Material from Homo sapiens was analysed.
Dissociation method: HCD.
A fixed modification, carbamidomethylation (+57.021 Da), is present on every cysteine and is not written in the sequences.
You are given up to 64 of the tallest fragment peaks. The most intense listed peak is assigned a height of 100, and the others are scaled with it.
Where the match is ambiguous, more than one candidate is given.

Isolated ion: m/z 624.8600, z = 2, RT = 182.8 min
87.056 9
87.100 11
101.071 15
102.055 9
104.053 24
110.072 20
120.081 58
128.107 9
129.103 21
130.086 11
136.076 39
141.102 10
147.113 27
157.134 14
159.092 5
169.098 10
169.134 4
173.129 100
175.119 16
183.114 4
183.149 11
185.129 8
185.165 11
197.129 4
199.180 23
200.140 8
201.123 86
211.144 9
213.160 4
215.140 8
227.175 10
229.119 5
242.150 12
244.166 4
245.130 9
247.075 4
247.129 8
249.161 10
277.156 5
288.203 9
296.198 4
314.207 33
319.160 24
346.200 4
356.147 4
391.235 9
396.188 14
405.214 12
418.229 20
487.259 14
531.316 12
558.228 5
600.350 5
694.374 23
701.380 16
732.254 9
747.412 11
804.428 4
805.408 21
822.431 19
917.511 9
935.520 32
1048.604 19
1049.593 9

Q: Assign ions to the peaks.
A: y(1) = 147.113; y(3) = 319.160; y(4) = 418.229; y(5) = 531.316; y(6) = 694.374; y(7) = 822.431; y(8) = 935.520; y(9) = 1048.604; b(2) = 201.123; b(3) = 314.207; y(1)-18 = 129.103; y(1)-17 = 130.086; y(7)-18 = 804.428; y(7)-17 = 805.408; y(8)-18 = 917.511; b(2)-18 = 183.114; b(3)-18 = 296.198; a(2) = 173.129; internal-LV-28 = 185.165; internal-LL-28 = 199.180; internal-LV = 213.160; internal-LL = 227.175; internal-LQ = 242.150; internal-YL-28 = 249.161; internal-YL = 277.156; internal-LQY = 405.214; Q immonium = 101.071; Y immonium = 136.076

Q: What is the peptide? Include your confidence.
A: SLLLQYLVGDK (secure, 99%)

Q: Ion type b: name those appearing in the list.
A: b2 and b3.

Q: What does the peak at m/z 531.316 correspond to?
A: The identity of the m/z 531.316 peak is y(5): the last 5 residues (LVGDK), charge 1+.

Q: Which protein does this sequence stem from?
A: Mitochondrial import inner membrane translocase subunit Tim22 (TIMM22, Q9Y584), residues 26 to 36.

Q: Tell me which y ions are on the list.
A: y1, y3, y4, y5, y6, y7, y8 and y9.